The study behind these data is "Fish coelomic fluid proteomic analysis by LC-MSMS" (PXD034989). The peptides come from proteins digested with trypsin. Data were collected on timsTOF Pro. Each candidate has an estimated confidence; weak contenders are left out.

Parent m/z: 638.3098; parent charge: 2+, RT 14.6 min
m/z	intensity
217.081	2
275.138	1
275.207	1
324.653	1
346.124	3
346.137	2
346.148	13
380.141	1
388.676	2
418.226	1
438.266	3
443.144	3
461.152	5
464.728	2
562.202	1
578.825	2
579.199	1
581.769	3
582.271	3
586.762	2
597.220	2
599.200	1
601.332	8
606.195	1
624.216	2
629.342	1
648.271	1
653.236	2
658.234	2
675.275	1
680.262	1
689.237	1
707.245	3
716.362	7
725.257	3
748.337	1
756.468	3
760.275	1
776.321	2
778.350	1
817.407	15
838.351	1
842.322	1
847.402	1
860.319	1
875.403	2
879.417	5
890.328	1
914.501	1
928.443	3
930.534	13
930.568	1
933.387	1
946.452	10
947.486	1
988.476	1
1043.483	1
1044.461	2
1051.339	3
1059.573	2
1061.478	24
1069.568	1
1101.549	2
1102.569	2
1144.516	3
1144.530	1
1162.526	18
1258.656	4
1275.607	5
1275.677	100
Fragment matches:
y2 +KK: 275.207
y3 +Y: 438.266
y4 +Y: 601.332
y5 +D: 716.362
y6 +T: 817.407
y7 +E: 946.452
y8 +D: 1061.478
y9 +T: 1162.526
y9++: 581.769
b6: 675.275
b7 +Y: 838.351
y7-H2O: 928.443
y7-H2O++: 464.728
y8-H2O: 1043.483
y8-NH3: 1044.461
y9-H2O: 1144.516
precursor: 1275.607
int. TDE: 346.124
int. DETD: 461.152
y9++ M+1: 582.271
Proposed sequence: ITDETDYYKK
Confidence: firm
Theoretical neutral mass: 1274.6030 Da | Intensity explained: 36% | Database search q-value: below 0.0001 | Neutral mass: 1274.605 Da | Order not fixed by the main ion series: none